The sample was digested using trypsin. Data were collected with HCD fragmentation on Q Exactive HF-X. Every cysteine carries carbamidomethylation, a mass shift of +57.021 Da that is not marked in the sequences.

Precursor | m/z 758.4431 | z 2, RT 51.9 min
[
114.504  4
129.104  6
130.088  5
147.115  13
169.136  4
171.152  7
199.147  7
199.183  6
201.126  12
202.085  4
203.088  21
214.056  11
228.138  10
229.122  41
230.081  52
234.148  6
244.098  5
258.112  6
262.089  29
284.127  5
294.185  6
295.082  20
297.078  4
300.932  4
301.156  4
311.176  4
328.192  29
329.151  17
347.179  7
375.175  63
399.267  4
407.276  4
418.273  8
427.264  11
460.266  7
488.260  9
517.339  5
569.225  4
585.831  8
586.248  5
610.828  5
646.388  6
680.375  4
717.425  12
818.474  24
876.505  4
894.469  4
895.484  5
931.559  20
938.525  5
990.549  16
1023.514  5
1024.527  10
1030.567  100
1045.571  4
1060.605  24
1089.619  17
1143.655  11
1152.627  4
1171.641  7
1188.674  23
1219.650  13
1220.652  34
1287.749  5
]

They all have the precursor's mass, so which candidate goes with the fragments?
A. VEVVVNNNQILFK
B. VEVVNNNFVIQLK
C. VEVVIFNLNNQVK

Answer: A
Matches among the b and y ions: 8 for A, 6 for B and 6 for C.

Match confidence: 99%
Fragment matches: y1-H2O+ at 129.104, y1-NH3+ at 130.088, y1+ at 147.115, a2+ at 201.126, b2+ at 229.122, y2+ at 294.185, b3+ at 328.192, a4+ at 399.267, b4+ at 427.264, y7+ at 876.505, y8+ at 990.549, y9+ at 1089.619, y11+ at 1287.749
Looks chimeric with: DNVQELTAEVTAVK (2+), giving b2+ at 230.081, b3+ at 329.151, y4+ at 418.273, y5+ at 517.339, y6+ at 646.388, y7+ at 717.425, y8+ at 818.474, y9+ at 931.559, y10+ at 1060.605